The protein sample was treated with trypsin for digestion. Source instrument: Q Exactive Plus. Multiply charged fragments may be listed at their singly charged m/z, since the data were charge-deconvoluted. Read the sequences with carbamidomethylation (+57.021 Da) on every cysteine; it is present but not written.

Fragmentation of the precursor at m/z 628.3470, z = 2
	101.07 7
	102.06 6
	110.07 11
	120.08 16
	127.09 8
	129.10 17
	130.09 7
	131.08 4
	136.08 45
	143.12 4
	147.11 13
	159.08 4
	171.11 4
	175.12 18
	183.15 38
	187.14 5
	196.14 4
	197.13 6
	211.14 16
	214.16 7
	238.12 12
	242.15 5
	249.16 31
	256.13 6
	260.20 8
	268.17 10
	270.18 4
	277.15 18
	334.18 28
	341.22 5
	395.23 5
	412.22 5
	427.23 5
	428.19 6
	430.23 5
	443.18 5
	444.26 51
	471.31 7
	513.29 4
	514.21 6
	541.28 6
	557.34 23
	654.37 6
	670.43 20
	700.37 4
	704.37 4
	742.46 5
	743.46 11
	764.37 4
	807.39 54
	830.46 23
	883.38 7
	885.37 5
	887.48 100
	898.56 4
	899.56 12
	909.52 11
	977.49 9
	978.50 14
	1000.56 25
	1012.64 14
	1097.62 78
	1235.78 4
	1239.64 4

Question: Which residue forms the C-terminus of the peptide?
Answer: Arginine, i.e. R.

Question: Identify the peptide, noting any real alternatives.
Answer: ASPLGCLLPATR (secure)

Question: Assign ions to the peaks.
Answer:
mz,ion
131.08,a2+
143.12,internal LG-CO
159.08,b2+
171.11,internal LG
175.12,y1+
183.15,internal PL-CO
211.14,internal PL
238.12,b3-H2O+
256.13,b3+
268.17,internal PLG
427.23,y4-NH3+
444.26,y4+
541.28,internal PLGCL
557.34,y5+
654.37,internal PLGCLL
670.43,y6+
830.46,y7+
887.48,y8+
1000.56,y9+
1097.62,y10+

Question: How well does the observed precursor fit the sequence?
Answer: m/z calculated: 628.3450. Resulting error: +3.2 ppm.

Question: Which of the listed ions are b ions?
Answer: b2 and b3.